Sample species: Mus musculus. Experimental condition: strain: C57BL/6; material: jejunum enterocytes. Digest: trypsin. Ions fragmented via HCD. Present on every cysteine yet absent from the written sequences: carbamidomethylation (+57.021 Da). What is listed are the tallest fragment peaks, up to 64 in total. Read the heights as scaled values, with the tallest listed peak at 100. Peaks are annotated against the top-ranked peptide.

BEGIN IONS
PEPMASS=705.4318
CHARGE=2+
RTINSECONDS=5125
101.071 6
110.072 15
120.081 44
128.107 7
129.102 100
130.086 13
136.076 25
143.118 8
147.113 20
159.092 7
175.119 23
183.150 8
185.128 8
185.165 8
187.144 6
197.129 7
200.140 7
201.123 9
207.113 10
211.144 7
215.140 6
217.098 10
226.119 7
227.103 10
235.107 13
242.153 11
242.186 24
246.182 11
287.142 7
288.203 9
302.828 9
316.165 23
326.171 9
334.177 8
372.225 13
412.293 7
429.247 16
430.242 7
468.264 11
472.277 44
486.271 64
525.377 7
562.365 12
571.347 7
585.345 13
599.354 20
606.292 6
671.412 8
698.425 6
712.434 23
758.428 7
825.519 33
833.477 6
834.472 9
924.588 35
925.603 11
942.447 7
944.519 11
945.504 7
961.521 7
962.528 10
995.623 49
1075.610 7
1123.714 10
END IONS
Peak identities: y1 +K 147.113 | y3 +PQ 372.225 | y4 +G 429.247 | y6 +IG 599.354 | y7 +L 712.434 | y8 +I 825.519 | y10 +AV 995.623 | y11 +K 1123.714 | y11²⁺ 562.365 | b2 +(+42.01)-ML 287.142 | b4 +KA 486.271 | b5 +V 585.345 | b6 +I 698.425 | b8 +LI 924.588 | y1-H2O 129.102 | y1-NH3 130.086 | b4-H2O 468.264 | LKAV internal 412.293 | imm(Q) 101.071
Candidates, best first: {"(+42.01)-MLKAVILIGGPQK": "confident, 99%"}
PTMs: acetylation on the N-terminus
Molecular formula: C65H116N16O16S
Error: +1.0 ppm
Matched intensity: 47%
Bonds covered: 10 of 12
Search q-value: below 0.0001
Taxon: Mus musculus
Likely also present: FSVLQYVVPEVK/2 at m/z 704.40, with b2 235.107 | y2 246.182 | b3 334.177 | y4 472.277 | y5 571.347 | y7 833.477